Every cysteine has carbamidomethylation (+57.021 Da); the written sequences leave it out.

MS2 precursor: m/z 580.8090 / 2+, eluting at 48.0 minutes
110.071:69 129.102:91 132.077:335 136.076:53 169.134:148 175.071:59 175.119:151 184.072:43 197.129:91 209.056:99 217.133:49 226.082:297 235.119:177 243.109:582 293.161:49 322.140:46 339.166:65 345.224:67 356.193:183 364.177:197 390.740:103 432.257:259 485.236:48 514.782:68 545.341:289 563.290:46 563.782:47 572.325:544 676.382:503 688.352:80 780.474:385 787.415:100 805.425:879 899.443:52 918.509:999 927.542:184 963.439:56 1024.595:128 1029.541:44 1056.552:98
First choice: NQLEMLSAVR
Posterior probability: 0.99
Other possibilities: none
Formula: C48H85N15O16S
Calculated mass: 1159.6019 Da
Mass error: +1.3 ppm
Intensity explained: 58%
Bonds covered: 7 of 9
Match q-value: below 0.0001
Taxon: Sulfurospirillum multivorans
Neutral mass: 1159.603 Da
Assigned peaks: 175.119 is y1 | 226.082 is b2-NH3 | 243.109 is b2 | 339.166 is b3-NH3 | 345.224 is y3 | 356.193 is b3 | 432.257 is y4 | 485.236 is b4 | 514.782 is y9-H2O 2+ | 545.341 is y5 | 676.382 is y6 | 787.415 is y7-H2O | 805.425 is y7 | 918.509 is y8 | 1029.541 is y9-NH3

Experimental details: The study covers Sulfurospirillum multivorans and Sulfurospirillum cavolei NBRC 109482. Conditions of this sample: material: cells; extract: crude extract, short SDS gel cleanup. The protease here was trypsin. Fragment spectra were generated by HCD and measured on Orbitrap Fusion.